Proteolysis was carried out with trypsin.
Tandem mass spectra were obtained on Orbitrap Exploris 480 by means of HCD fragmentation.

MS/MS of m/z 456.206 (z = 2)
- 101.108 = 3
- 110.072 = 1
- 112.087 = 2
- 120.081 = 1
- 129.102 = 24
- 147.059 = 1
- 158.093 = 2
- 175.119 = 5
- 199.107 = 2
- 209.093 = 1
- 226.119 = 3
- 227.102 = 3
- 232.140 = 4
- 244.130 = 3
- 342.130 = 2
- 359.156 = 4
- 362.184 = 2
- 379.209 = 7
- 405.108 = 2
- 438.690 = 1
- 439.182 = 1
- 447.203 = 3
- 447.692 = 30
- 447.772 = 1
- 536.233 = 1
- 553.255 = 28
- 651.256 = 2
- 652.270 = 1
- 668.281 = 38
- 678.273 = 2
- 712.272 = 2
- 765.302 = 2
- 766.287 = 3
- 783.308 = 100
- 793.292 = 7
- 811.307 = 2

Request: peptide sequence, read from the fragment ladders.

With a charge of 2+, the precursor at m/z 456.206 amounts to 910.397 Da as a neutral molecule.

y ladder as read from the C-terminus, with water plus a proton (19.018) as the base:
y1 175.119: +156.101 = R
y2 232.140: +57.021 = G
y3 379.209: +147.069 = F
y ion 553.255: +174.046 = perhaps A + C, or S + S (order unknown)
y ion 668.281: +115.026 = D
y ion 783.308: +115.027 = D
Remaining mass between the last y ion and MH+: 128.10 = K

b ladder (N-terminus first), start = proton (1.007):
b2 244.130: +243.123 = perhaps D + K, or R + S (order unknown)
b3 359.156: +115.026 = D

From these steps alone: KDD(174.046 Da)FGR.

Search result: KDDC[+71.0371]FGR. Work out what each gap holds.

174.046 = C[+71.0371] (calculated 174.046)
Calculated mass 910.397 Da; observed 910.397 Da.

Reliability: fairly confident
Interpreted peaks:
  101.108 a1
  112.087 immonium R-NH3
  120.081 immonium F
  158.093 y1-NH3
  175.119 y1
  226.119 b2-H2O
  227.102 b2-NH3
  232.140 y2
  244.130 b2
  342.130 b3-NH3
  359.156 b3
  362.184 y3-NH3
  379.209 y3
  405.108 internal-DDC[+71.0371]
  447.203 parent-H2O²⁺
  447.692 parent-NH3²⁺
  536.233 y4-NH3
  553.255 y4
  651.256 y5-NH3
  668.281 y5
  765.302 y6-H2O
  766.287 y6-NH3
  783.308 y6